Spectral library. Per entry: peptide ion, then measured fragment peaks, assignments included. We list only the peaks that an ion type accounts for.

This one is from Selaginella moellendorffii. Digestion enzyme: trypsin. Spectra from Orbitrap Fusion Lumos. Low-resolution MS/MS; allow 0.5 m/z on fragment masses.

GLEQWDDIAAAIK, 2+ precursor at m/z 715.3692
614.57|41 "b5"
630.53|32 "y11++"
701.67|60 "y7"
702.53|34 "y7 isotope"
706.24|100 "precursor-H2O++"
816.63|81 "y8"
1002.69|91 "y9"
1028.70|31 "b9"
1130.89|44 "y10"
1283.92|31 "b12"
P(correct): 99%

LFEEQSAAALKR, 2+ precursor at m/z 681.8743
372.31|12 "b3-H2O"
487.54|35 "y4"
551.89|53 "y10++"
558.47|34 "y5"
625.58|60 "y11++"
629.59|36 "y6"
672.66|100 "precursor-H2O++"
716.60|42 "y7"
717.68|16 "y7 isotope"
844.77|41 "y8"
845.61|13 "y8 isotope"
973.79|45 "y9"
974.89|16 "y9 isotope"
1102.86|40 "y10"
1103.75|17 "y10 isotope"
P(correct): 99%

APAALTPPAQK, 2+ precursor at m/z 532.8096
424.45|10 "b5"
443.33|5 "y4"
523.62|100 "precursor-H2O++"
540.41|16 "y5"
541.47|5 "y5 isotope"
622.66|6 "b7"
641.57|22 "y6"
754.66|11 "y7"
755.62|5 "y7 isotope"
896.71|6 "y9"
918.62|6 "b10"
P(correct): 99%